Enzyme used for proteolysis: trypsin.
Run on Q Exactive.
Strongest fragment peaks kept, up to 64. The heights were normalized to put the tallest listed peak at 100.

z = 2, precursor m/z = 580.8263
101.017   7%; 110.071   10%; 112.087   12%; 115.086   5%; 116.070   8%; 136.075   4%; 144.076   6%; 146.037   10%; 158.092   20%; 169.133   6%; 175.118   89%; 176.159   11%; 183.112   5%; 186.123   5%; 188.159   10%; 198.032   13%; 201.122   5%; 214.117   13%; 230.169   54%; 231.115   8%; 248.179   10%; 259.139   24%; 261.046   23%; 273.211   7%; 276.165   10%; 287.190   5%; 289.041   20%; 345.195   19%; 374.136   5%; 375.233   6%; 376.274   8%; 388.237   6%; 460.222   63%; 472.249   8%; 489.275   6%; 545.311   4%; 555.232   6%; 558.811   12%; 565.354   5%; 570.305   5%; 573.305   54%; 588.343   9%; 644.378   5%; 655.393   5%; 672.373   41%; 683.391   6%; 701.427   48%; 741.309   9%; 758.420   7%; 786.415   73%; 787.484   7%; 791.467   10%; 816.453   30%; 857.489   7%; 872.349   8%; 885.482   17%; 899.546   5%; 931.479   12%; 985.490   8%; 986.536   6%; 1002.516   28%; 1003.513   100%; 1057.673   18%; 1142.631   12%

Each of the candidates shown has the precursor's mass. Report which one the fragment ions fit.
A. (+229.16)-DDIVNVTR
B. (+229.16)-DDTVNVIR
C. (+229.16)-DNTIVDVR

Option A, (+229.16)-DDIVNVTR.

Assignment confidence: 0.99
Interpreted peaks: 112.09 = imm R-NH3, 158.09 = y1-NH3, 175.12 = y1, 183.11 = internal-VT-H2O, 186.12 = internal-VN-CO, 201.12 = internal-VT, 214.12 = internal-VN, 230.17 = cleaved tag, 259.14 = y2-NH3, 276.17 = y2, 345.20 = b1, 375.23 = y3, 460.22 = b2, 472.25 = y4-NH3, 489.28 = y4, 545.31 = a3, 573.31 = b3, 588.34 = y5, 644.38 = a4, 672.37 = b4, 701.43 = y6, 758.42 = a5, 786.42 = b5, 816.45 = y7, 857.49 = a6, 885.48 = b6, 986.54 = b7